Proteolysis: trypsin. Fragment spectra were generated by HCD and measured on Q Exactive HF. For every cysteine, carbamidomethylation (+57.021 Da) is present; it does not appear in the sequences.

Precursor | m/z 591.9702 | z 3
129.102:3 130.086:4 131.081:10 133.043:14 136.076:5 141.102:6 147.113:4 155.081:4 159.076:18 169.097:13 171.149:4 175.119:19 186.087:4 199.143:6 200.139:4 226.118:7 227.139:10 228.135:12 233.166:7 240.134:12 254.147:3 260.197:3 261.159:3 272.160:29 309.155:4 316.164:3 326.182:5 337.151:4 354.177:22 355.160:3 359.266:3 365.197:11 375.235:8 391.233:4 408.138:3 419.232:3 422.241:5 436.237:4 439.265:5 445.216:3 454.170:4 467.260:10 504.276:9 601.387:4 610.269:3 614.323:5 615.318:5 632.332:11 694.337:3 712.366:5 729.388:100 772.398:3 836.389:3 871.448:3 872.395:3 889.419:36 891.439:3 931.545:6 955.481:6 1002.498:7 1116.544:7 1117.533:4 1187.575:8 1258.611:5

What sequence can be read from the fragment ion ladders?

The precursor at m/z 591.9702, charge 3+, has a neutral mass of 1772.889 Da.

In the y series, reading runs from the C-terminus and begins at water plus a proton (19.018):
y1 175.119: +156.101 = R
y3 375.235: +200.116 = a gap consistent with L/I + S, or T + V
y4 504.276: +129.041 = E
y5 632.332: +128.056 = Q
y6 729.388: +97.056 = P
y7 889.419: +160.031 = C(+57.02)
y8 1002.498: +113.079 = L/I
y9 1116.544: +114.046 = N
y10 1187.575: +71.031 = A
y11 1258.611: +71.036 = A
Gap between the last y ion and the whole peptide (MH+): 515.29 = a gap (residues unknown)

Reading the b ions from the N-terminus, with a proton (1.007) as the start:
b2 159.076: +158.069 = a gap consistent with A + S, or G + T
b3 272.160: +113.084 = L/I
b4 419.232: +147.072 = F
b ion 772.398: +353.166 = a gap (residues unknown)

b 419.232 plus y 1258.611 differs from the neutral mass plus two protons by 97.06 = P

Together the steps give [158.069]LFPAANLCPQE[200.116]R, with each open stretch written as its mass. Any L could be I.

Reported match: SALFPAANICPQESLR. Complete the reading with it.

- SA: calculated 158.069, observed 158.069
- SL: calculated 200.116, observed 200.116
The whole peptide comes to 1772.888 Da, against 1772.889 measured.

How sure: very high
Annotated peaks: 131.081 [a2+] | 133.043 [imm C(cam)] | 141.102 [int PA-CO] | 159.076 [b2+] | 169.097 [int PA] | 175.119 [y1+] | 186.087 [int AN] | 200.139 [int NI-CO] | 226.118 [int PQ] | 228.135 [int NI] | 233.166 [int LF-CO] | 240.134 [int PAA] | 254.147 [b3-H2O+] | 261.159 [int LF] | 272.160 [b3+] | 316.164 [int FPA] | 337.151 [int PQE-H2O] | 354.177 [int PAAN] | 355.160 [int PQE] | 365.197 [y6++] | 375.235 [y3+] | 391.233 [a4+] | 419.232 [b4+] | 445.216 [y7++] | 467.260 [int PAANI] | 504.276 [y4+] | 614.323 [y5-H2O+] | 632.332 [y5+] | 712.366 [y6-NH3+] | 729.388 [y6+] | 772.398 [b8+] | 872.395 [y7-NH3+] | 889.419 [y7+] | 1002.498 [y8+] | 1116.544 [y9+] | 1187.575 [y10+] | 1258.611 [y11+]